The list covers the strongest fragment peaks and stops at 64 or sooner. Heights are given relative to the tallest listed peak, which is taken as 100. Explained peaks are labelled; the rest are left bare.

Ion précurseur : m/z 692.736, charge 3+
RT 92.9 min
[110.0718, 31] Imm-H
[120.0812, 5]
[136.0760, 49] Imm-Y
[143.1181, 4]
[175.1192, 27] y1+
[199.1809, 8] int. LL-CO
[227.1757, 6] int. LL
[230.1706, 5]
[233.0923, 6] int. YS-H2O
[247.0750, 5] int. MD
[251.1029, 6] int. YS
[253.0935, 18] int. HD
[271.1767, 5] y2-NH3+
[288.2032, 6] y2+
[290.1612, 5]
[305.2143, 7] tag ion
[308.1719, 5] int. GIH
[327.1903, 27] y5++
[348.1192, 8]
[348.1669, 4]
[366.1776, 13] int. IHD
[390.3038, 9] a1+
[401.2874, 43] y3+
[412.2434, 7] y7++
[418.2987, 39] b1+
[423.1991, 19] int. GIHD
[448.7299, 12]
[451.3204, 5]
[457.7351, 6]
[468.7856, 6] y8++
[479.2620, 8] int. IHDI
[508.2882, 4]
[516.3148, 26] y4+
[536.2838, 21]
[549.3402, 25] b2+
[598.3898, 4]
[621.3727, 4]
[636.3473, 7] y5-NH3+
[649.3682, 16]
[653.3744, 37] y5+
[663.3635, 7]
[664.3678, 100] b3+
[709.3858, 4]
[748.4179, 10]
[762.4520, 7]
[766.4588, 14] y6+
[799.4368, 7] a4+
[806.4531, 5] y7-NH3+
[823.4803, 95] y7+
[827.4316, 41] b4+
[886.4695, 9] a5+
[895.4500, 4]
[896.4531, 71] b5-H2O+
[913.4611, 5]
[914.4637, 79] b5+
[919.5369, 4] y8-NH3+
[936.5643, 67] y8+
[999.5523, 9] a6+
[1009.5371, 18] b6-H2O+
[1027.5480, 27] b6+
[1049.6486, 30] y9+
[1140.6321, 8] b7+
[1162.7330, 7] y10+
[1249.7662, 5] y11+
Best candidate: [TMTpro]-IMDYSLLLGIHDIIR [almost certain]
Calculated mass: 2075.1774 Da | Explained intensity: 88% | Bonds covered: 14 of 14 | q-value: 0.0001 | Species: Mus musculus | Order not shown by the fragments: none

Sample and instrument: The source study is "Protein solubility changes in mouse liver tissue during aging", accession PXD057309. The sample under study is from Mus musculus. The study examines how protein solubility changes in mouse liver with age, profiling soluble and insoluble (insolubilome) protein fractions. Liver tissue fractions from mice of different ages were TMT 18-plex labelled, pooled and fractionated, so each run holds all conditions. Sample details: run type: fraction series; material: liver; fraction: 15. Peptides were generated by digestion with trypsin. Which instrument and fragmentation? Orbitrap Exploris 480 and HCD.